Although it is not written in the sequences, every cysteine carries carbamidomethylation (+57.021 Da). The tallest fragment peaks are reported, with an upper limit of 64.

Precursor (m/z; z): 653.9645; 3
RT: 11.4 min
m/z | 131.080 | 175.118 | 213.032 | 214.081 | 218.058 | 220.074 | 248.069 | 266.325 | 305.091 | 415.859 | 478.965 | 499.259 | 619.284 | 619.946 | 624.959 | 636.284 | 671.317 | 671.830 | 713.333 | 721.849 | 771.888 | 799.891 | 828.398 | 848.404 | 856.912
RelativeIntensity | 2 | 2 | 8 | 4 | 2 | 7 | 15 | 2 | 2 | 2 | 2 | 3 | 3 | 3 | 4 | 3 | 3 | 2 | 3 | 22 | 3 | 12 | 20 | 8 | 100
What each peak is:
- y1 +R, 175.12
- y7^2, 499.26
- y10^2 +SQE, 671.32
- y11^2 +T, 721.85
- y13^2 +GV, 799.89
- y14^2 +G, 828.40
- y15^2 +G, 856.91
- b2 +SC, 248.07
- b3 +G, 305.09
- y11-17^2, 713.33
- y15-17^2, 848.40
- a2, 220.07
- CG internal, 218.06
Matches: {"SCGGGVTSQERHCLQQR": 0.90}
Modified residues: only the fixed ones
Cleavages seen: 7 of 16
Protein match: ADAMTS-like protein 2 (Adamtsl2, Q7TSK7)
Position in protein: 62-78

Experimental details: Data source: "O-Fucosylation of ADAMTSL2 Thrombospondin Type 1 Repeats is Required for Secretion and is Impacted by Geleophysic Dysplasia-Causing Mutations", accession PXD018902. This sample is of Mus musculus origin. Sample details: strain: HEK293T (expression host); material: purified recombinant ADAMTSL2-Myc-6xHis protein. For digestion, trypsin was used. The spectra come from Q Exactive, and fragmentation was by HCD.